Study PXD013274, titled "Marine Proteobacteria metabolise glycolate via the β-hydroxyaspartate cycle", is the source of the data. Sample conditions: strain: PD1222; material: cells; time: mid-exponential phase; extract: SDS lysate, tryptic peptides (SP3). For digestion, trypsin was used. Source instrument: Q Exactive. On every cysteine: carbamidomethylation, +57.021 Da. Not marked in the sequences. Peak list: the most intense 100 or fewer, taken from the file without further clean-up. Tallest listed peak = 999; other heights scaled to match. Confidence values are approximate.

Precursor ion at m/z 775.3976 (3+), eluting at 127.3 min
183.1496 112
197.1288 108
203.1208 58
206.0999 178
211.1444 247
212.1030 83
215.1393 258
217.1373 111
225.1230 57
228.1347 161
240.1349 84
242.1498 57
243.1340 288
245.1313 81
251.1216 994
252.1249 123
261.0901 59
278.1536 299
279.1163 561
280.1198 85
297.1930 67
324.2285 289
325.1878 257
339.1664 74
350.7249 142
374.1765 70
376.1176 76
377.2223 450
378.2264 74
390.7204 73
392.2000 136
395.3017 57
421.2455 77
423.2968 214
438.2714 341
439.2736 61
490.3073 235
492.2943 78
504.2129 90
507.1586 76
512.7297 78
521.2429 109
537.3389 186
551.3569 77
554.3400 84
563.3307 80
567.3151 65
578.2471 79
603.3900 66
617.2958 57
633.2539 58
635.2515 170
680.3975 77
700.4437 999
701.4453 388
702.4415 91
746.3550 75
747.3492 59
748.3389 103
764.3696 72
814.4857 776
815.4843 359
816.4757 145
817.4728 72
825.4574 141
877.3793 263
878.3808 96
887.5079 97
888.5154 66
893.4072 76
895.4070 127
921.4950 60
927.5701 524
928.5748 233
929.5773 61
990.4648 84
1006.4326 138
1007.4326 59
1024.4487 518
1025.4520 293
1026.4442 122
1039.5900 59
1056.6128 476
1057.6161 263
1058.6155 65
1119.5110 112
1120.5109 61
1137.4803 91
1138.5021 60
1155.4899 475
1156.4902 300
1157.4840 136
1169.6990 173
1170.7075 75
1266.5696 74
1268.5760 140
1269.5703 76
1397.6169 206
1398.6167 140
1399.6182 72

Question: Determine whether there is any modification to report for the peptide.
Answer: None.

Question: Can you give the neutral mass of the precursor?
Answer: Using (m/z − 1.00728) × 3, the mass is 2323.171 Da.

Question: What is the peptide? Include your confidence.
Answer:
1. MFIEKDMEMLEINPLIVMK [99%]

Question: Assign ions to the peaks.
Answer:
700.4437 y6
251.1216 a2
814.4857 y7
279.1163 b2
927.5701 y8
1024.4487 b8
1056.6128 y9
1155.4899 b9
377.2223 y3
701.4453 y6 M+1
815.4843 y7 M+1
438.2714 int INPL
1156.4902 b9 M+1
278.1536 y2
1025.4520 b8 M+1
324.2285 int PLI
243.1340 int IE
1057.6161 y9 M+1
215.1393 int IE-CO
325.1878 int INP
211.1444 int PL
490.3073 y4
928.5748 y8 M+1
423.2968 int PLIV
1397.6169 b11
1169.6990 y10
228.1347 int IN
350.7249 y6(2+)
1268.5760 b10
1398.6167 b11 M+1
1006.4326 b8-H2O
392.2000 b3
1157.4840 b9 M+2
895.4070 b7
252.1249 a2 M+1
183.1496 int PL-CO
217.1373 int ML-CO
521.2429 b4
1137.4803 b9-H2O
504.2129 b8-NH3(2+)
280.1198 b2 M+1
554.3400 int PLIVM
212.1030 int NP
245.1313 int ML
578.2471 b9(2+)
512.7297 b8(2+)
507.1586 int DMEM
1269.5703 b10 M+1
376.1176 int DME
1170.7075 y10 M+1
746.3550 b6-H2O
378.2264 y3 M+1
1399.6182 b11 M+2
764.3696 b6
374.1765 b6-NH3(2+)
603.3900 y5
1058.6155 y9 M+2
439.2736 int INPL M+1
929.5773 y8 M+2
1039.5900 y9-NH3
1007.4326 b8-H2O M+1
261.0901 int ME
225.1230 int IE-H2O

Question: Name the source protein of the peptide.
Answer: Succinate--CoA ligase [ADP-forming] subunit beta (sucC, A1AZH7), residues 197 to 215.